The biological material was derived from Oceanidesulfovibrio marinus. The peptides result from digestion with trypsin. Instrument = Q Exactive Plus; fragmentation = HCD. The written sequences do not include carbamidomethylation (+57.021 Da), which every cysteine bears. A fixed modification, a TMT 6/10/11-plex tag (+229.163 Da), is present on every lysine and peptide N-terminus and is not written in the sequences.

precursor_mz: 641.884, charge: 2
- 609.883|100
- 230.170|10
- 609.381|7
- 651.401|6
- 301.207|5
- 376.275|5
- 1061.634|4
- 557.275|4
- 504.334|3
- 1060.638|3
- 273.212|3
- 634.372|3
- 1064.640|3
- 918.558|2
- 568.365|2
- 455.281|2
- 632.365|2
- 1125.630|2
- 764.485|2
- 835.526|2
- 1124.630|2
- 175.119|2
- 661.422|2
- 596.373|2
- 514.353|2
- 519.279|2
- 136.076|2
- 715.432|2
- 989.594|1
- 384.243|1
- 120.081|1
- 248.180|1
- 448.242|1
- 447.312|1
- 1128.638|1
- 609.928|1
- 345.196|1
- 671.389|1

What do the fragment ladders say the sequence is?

From precursor m/z 641.884 and charge 2+, the neutral mass comes to 1281.753 Da.

y fragments, read from the C-terminus, starting with one water and one proton (19.018):
y1 376.275: +357.257 = K(+229.16)
y2 447.312: +71.037 = A
y3 504.334: +57.022 = G
y4 651.401: +147.067 = F
y5 764.485: +113.084 = L/I
y6 835.526: +71.041 = A
The last y ion falls 447.23 short of MH+, which corresponds to tentatively A + M(+15.99), or M + S, after taking off the terminal +229.16, order unknown

b ladder from the N-terminus, baseline proton = 1.007:
b1 301.207: +300.200 = A with the terminal +229.16
b2 448.242: +147.035 = M(+15.99)
b3 519.279: +71.037 = A
b4 632.365: +113.086 = L/I

Result: AM[Oxidation]AIFGAK, 1281.752 Da (calculated). Caveat: nothing in these steps tells L from I.

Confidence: 0.99
Peak labels: 376.28 [y1], 447.31 [y2], 504.33 [y3], 651.40 [y4], 764.49 [y5], 835.53 [y6], 301.21 [b1], 448.24 [b2], 519.28 [b3], 632.37 [b4], 634.37 [y4-NH3], 918.56 [y7-CH4SO], 384.24 [b2-CH4SO], 455.28 [b3-CH4SO], 568.37 [b4-CH4SO], 715.43 [b5-CH4SO], 273.21 [a1], 609.88 [precursor-CH4SO++], 120.08 [F immonium], 230.17 [cleaved tag]